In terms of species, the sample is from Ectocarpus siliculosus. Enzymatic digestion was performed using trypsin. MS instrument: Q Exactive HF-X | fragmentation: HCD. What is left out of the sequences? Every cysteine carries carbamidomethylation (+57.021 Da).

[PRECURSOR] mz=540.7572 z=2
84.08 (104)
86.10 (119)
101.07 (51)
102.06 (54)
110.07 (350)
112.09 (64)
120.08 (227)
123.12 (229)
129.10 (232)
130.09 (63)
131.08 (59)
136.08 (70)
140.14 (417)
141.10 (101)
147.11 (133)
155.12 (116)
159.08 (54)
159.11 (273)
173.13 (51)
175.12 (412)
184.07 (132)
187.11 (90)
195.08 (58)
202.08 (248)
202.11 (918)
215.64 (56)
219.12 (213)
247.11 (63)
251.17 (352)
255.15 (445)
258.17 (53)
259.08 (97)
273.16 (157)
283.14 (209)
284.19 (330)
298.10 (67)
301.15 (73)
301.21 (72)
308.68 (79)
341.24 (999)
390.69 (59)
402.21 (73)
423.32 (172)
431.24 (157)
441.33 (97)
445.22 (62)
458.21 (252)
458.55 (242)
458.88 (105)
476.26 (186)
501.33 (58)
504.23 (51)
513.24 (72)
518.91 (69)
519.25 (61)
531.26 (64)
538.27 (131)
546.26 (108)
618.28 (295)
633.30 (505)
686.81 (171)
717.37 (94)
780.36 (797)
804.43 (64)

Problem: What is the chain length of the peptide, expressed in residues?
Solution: 10 residues long.

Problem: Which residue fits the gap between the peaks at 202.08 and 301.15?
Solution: Gap of 99.07 observed, consistent with residue mass 99.07 for valine (V).

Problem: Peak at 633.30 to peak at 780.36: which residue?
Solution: The separation is 147.06, consistent with phenylalanine (F) at residue mass 147.07.

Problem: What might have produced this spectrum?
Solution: GGSVFSDQQR (very strong, 99%)

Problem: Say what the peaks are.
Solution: 101.07 is immonium Q | 112.09 is immonium R-NH3 | 120.08 is immonium F | 175.12 is y1 | 184.07 is b3-H2O | 202.08 is b3 | 273.16 is a4 | 283.14 is b4-H2O | 301.15 is b4 | 390.69 is y6^2+ | 431.24 is y3 | 546.26 is y4 | 633.30 is y5 | 780.36 is y6

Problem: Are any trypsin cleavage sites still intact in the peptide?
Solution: Count: 0.

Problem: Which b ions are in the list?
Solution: b3 and b4.

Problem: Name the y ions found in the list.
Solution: y1, y3, y4, y5 and y6.